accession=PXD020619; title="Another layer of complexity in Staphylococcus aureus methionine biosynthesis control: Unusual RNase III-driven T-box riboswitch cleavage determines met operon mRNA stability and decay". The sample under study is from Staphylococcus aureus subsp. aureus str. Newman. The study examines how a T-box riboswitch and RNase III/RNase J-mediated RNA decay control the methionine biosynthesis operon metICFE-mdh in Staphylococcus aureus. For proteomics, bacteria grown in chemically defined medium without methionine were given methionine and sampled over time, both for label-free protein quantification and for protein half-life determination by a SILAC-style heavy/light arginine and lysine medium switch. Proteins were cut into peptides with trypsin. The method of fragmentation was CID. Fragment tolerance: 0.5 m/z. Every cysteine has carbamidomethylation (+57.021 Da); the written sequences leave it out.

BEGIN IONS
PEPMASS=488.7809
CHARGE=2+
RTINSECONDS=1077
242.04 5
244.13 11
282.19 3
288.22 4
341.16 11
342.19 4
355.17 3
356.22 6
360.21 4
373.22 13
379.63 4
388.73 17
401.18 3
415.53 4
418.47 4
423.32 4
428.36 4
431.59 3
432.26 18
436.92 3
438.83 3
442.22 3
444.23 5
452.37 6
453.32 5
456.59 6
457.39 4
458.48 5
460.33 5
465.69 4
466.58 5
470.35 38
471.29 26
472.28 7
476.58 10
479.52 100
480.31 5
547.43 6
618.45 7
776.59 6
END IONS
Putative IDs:
* LSGTAEK[Label:13C(6)15N(2)]PR[Label:13C(6)15N(4)], probability 99%
Monoisotopic mass: 975.5468 Da | Precursor error: +0.4 ppm | Intensity explained: 45% | Order not fixed by the main ion series: G3-T4, P8-R9
Fragment annotation: {"282.19": "y2+ +PR[Label:13C(6)15N(4)]", "418.47": "y3+ +K[Label:13C(6)15N(2)]", "547.43": "y4+ +E", "618.45": "y5+ +A", "776.59": "y7+ +GT", "388.73": "y7++", "432.26": "y8++ +S", "341.16": "b4-H2O+", "479.52": "precursor-H2O++"}